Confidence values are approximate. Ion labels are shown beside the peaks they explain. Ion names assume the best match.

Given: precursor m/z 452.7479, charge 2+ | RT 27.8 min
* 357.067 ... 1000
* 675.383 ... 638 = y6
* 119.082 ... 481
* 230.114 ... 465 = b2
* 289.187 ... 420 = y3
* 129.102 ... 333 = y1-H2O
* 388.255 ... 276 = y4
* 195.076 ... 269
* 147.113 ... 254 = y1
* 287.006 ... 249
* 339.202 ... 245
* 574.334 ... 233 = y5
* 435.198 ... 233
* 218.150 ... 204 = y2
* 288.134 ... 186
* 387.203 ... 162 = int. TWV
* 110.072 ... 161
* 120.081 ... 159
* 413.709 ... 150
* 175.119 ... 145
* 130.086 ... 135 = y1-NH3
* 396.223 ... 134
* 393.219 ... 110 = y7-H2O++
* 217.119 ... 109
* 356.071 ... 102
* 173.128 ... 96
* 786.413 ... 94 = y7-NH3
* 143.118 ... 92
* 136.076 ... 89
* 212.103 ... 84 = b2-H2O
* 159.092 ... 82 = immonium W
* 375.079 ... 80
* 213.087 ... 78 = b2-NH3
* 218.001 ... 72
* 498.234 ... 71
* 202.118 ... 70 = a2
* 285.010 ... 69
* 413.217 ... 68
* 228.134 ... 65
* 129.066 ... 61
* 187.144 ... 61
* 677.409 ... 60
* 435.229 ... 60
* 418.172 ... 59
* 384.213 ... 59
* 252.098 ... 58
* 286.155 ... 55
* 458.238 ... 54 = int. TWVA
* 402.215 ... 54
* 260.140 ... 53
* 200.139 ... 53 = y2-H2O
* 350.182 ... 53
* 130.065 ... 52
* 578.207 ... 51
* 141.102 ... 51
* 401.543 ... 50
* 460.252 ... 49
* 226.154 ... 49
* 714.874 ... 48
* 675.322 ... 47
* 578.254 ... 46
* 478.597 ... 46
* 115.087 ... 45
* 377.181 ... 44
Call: TQTWVAAK
P(correct): 99%
Modified residues: none | Mass error: -0.2 ppm | Intensity explained: 40% | Source protein: protein-histidine N-methyltransferase (A0A0F7SX07) | Residues: 391-398 | Observed mass: 903.481 Da | Order not fixed by the main ion series: T1-Q2

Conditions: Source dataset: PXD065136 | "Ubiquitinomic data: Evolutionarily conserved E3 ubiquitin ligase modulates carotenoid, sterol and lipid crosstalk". Biological source: Phaffia rhodozyma. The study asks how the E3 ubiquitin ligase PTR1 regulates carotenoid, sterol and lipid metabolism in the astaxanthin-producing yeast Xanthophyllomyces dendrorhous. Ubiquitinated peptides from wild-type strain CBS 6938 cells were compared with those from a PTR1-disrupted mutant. Sample conditions: strain: CBS 6938; genotype: wild type; material: cells; time: 12 h culture; extract: K-ε-GG ubiquitin remnant peptide enrichment. Cleavage enzyme: trypsin. These are HCD spectra acquired on Q Exactive HF-X.